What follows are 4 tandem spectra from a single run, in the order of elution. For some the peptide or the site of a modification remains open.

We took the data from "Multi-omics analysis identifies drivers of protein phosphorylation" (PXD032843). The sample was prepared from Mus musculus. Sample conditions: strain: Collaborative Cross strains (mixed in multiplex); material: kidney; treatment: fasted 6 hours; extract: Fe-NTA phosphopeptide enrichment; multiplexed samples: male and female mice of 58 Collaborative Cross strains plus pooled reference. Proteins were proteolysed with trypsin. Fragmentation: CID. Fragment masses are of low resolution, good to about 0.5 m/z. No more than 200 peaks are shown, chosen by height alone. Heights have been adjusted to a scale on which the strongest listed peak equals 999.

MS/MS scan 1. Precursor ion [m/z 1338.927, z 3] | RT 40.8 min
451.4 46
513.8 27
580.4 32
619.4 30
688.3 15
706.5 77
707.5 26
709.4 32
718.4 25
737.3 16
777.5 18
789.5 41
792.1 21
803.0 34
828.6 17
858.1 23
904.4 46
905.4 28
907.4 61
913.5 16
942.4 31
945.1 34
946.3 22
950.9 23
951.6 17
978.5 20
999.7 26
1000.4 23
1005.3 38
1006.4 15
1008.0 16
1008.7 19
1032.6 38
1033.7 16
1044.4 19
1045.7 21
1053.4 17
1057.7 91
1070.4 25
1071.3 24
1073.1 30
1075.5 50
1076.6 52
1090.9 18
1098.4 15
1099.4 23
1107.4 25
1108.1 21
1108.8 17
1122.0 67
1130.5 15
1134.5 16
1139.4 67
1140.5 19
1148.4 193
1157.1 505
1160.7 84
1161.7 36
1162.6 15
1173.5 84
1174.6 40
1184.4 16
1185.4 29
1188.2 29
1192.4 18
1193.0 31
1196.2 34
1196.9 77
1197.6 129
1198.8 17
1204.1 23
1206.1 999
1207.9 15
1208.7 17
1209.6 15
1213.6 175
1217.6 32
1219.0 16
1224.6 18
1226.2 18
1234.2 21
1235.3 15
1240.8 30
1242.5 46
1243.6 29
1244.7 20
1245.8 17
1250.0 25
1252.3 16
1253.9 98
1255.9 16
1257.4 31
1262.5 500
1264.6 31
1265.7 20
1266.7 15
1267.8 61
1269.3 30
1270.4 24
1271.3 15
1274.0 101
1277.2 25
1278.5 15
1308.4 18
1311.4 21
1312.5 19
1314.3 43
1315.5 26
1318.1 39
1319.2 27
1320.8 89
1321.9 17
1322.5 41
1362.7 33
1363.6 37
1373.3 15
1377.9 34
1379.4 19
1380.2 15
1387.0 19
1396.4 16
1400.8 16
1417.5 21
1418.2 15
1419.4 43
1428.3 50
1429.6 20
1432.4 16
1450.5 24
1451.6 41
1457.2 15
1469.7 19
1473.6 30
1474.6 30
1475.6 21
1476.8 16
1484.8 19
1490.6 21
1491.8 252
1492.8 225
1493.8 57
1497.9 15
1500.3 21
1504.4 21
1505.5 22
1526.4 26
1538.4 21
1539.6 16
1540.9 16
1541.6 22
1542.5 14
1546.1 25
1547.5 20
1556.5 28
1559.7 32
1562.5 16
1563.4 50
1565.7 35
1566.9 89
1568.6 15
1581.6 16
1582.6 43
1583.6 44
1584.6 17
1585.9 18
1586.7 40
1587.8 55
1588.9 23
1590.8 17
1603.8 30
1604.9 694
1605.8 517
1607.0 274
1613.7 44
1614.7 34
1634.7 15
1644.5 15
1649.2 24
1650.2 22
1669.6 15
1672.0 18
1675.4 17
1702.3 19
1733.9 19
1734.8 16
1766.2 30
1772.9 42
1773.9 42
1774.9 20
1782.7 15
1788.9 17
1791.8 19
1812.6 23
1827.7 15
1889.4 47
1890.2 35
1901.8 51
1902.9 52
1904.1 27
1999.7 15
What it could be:
  (+304.21)-QADVADQQTTELPAEN(+0.98)GETENQS(+79.97)PAS(+79.97)EEEK(+304.21) - 0.45
  (+304.21)-QADVADQQTTELPAENGETEN(+0.98)QS(+79.97)PAS(+79.97)EEEK(+304.21) - 0.40
  something unlisted - 0.15
Fragment assignments, assuming the first:
y18++	1206.1
b12	1604.9
b12 M+1	1605.8
y18-H3PO4++ or y17++	1157.1
y19++	1262.5
b11	1491.8
b11 M+1	1492.8
y17-H2O++	1148.4
y19-H3PO4++	1213.6
b21++	1274.0
y19-H2O++ or y19-NH3++	1253.9
y15++	1057.7
y7	1173.5
b8	1160.7
y16++	1122.0
y6	1076.6
y8-H3PO4	1242.5
b6	904.4
y1	451.4
y10 M+1	1583.6
y10	1582.6
b14 M+1	1773.9
b14	1772.9
b5	789.5
y7 M+1	1174.6
b7	1032.6
b8 M+1	1161.7
b10	1362.7
y2	580.4
y3	709.4
b3	619.4
b6 M+1	905.4
b4	718.4
y12	1812.6
b7 M+1	1033.7

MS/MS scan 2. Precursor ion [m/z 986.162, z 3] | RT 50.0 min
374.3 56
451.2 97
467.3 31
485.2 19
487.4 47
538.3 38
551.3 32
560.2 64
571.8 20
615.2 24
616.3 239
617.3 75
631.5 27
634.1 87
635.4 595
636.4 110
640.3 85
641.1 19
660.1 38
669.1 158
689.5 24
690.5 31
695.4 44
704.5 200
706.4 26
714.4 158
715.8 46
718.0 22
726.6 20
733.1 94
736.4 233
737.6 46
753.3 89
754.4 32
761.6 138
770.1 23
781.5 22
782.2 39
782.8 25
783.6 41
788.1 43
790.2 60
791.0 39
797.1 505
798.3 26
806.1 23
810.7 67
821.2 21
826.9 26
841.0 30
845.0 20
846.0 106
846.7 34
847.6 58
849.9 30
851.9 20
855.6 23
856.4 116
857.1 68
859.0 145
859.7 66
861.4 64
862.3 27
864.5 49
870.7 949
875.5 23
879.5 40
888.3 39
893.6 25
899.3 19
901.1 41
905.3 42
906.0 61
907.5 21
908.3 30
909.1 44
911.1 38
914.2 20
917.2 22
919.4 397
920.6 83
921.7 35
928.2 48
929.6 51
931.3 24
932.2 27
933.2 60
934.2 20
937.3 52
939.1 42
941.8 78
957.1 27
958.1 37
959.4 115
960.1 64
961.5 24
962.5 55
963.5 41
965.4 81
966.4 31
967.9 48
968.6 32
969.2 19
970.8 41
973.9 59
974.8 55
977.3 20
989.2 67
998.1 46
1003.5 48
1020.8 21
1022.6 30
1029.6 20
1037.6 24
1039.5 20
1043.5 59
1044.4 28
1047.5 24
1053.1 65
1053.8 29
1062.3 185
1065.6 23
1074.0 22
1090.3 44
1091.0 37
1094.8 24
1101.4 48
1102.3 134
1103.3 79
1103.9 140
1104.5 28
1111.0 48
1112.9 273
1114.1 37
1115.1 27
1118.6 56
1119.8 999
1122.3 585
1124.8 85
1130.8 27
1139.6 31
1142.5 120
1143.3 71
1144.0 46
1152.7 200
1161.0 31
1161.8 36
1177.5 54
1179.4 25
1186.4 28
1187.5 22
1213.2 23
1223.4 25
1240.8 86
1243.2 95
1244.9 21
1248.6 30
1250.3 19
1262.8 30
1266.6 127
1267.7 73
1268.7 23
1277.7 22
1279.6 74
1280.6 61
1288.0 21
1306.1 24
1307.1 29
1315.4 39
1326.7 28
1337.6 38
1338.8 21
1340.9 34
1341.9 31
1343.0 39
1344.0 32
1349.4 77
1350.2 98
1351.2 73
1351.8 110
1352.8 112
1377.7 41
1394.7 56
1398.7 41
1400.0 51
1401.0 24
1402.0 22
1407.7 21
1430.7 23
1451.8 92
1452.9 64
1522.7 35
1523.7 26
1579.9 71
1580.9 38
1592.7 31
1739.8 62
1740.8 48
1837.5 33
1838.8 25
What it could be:
  (+304.21)-S(+79.97)LEPSENVHGAGGAFPASQTPSK(+304.21) - 0.99
Fragment assignments:
y8	1119.8
b15-H3PO4++	870.7
y3	635.4
y20++	1122.3
b14-H3PO4++	797.1
b15++	919.4
b20-H3PO4++ or y20-H2O++	1112.9
b3-H3PO4	616.3
y4	736.4
b20-H2O++	1152.7
b11-H3PO4++	704.5
b19-H3PO4++	1062.3
b10-H3PO4++	669.1
b3	714.4
y15++	859.0
b13-H3PO4++	761.6
y9	1266.6
b8-H3PO4	1142.5
b16-NH3++ or b16-H2O++	959.4
y3 M+1	636.4
b14++	846.0
y1	451.2
y22++	1243.2
b12-H3PO4++	733.1
y12	1451.8
y9++	634.1
b9-H3PO4++	640.3
y17++	965.4
b3-H3PO4 M+1	617.3
y9 M+1	1267.7
y14	1579.9
y12 M+1	1452.9
b15-H3PO4	1739.8
b7-H3PO4	1043.5
y11	1394.7
y5	864.5
b15-H3PO4 M+1	1740.8
b2-H3PO4	487.4
b18-H3PO4++	998.1
y4 M+1	737.6
y14 M+1	1580.9
y2	538.3
y13	1522.7
b14-H3PO4	1592.7
y7	1022.6
b7-H3PO4 M+1	1044.4
y13 M+1	1523.7
b11-H3PO4	1407.7

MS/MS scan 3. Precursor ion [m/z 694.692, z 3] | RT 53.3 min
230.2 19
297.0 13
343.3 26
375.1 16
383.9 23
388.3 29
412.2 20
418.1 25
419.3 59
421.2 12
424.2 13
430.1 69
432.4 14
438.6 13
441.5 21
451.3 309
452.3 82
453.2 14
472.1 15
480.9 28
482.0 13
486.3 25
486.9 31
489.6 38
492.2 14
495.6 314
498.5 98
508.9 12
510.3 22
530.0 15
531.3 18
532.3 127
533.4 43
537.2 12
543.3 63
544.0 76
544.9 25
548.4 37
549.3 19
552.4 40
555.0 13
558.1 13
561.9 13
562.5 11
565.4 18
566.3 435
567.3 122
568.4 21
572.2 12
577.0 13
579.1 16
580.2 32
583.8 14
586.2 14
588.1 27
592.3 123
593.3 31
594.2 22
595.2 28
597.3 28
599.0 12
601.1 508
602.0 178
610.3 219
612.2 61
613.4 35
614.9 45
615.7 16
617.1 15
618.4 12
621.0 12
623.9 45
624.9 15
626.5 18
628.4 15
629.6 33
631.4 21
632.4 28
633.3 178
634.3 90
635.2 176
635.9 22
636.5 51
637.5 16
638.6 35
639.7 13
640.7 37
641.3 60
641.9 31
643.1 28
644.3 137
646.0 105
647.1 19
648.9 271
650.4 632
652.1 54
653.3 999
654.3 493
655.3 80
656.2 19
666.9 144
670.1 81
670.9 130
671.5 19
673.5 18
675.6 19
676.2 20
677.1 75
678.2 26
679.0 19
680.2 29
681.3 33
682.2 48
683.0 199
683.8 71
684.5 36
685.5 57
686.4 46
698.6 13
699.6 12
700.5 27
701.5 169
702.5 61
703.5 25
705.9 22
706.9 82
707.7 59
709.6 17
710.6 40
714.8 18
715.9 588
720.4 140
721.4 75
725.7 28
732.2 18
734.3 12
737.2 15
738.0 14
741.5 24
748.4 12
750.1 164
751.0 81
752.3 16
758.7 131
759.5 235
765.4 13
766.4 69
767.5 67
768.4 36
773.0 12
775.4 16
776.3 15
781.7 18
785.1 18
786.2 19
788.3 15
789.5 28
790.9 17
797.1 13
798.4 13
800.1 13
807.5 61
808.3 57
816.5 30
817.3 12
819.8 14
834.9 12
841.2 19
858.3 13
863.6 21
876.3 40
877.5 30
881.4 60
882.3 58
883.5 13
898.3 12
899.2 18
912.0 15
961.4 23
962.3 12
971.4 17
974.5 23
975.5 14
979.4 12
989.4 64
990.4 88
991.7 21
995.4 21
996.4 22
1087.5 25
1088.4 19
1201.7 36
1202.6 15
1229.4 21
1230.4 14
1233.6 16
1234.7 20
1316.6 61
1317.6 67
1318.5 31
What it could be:
  (+304.21)-NLTSSS(+79.97)LNDISDK(+304.21) - 0.95
Fragment assignments:
y3	653.3
b8++	601.1
y3 M+1	654.3
y2	566.3
b7-H3PO4++	495.6
y1	451.3
b9-H3PO4++	610.3
b3	633.3
b4	720.4
b11++	758.7
b2	532.3
b8-H2O++	592.3
y2 M+1	567.3
y6++	498.5
b3 M+1	634.3
y1 M+1	452.3
b4 M+1	721.4
y4	766.4
b9	1316.6
y5	881.4
b1	419.3
b2 M+1	533.4
b7	1087.5
b7 M+1	1088.4

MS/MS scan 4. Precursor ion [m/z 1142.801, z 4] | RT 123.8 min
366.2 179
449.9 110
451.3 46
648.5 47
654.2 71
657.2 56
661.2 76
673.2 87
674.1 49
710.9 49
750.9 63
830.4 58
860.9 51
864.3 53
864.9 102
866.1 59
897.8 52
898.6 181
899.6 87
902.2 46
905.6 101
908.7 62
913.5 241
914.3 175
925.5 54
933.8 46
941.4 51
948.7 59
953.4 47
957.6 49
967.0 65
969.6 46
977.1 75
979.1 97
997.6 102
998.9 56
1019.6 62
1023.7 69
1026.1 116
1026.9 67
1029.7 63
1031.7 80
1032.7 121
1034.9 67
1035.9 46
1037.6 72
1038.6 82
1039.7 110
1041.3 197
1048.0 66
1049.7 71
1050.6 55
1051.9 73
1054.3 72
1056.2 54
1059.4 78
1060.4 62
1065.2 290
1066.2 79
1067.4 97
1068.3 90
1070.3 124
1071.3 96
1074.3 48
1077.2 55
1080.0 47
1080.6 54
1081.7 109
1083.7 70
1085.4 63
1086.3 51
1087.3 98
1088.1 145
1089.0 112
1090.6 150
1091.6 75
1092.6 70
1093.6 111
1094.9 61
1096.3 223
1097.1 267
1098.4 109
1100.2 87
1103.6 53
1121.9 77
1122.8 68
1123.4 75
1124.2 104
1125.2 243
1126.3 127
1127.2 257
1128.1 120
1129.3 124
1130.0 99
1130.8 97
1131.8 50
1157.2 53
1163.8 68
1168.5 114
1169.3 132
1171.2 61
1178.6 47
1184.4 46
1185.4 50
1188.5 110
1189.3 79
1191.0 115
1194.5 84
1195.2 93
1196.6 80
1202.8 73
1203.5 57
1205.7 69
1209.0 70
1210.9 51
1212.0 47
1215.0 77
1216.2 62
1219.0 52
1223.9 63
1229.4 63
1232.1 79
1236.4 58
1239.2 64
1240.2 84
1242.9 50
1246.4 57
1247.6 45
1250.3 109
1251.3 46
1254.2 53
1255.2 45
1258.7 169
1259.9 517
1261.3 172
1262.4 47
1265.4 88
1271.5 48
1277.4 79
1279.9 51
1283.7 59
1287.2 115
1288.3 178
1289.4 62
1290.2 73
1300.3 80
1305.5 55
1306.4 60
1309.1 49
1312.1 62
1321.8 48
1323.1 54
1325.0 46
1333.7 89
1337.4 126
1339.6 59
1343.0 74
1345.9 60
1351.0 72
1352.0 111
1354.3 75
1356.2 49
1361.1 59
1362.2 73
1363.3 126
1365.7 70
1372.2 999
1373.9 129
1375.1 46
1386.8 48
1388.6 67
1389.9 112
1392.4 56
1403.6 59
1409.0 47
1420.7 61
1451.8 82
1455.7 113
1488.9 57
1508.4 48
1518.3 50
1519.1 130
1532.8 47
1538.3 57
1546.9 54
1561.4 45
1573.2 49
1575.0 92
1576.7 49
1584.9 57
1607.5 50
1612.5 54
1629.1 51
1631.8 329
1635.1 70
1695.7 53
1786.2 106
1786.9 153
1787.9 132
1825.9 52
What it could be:
  (+304.21)-EASS(+79.97)PPTHIQLQEEMEPVEGPAPPVLIQLS(+79.97)PPNTDAGAR via the M+1 peak - 0.65
  (+304.21)-EAS(+79.97)SPPTHIQLQEEMEPVEGPAPPVLIQLS(+79.97)PPNTDAGAR via the M+1 peak - 0.15
  something unlisted - 0.20
The doubt is over which residue is modified.
Fragment assignments, assuming the first:
y15	1631.8
y17++	913.5
b17-H3PO4++ or b16++	1096.3
y9	898.6
y21++	1090.6
y20++	1026.1
b21-H3PO4++	1287.2
b8-H3PO4	1093.6
y23++	1188.5
y9++	449.9
b19-H2O++	1250.3
y16++ or y17-H3PO4++	864.9
y19++	997.6
b26++	1575.0
y9 M+1	899.6
b18++	1194.5
y11-H3PO4	1080.6
y17	1825.9
y11	1178.6
y14	1532.8
b6	953.4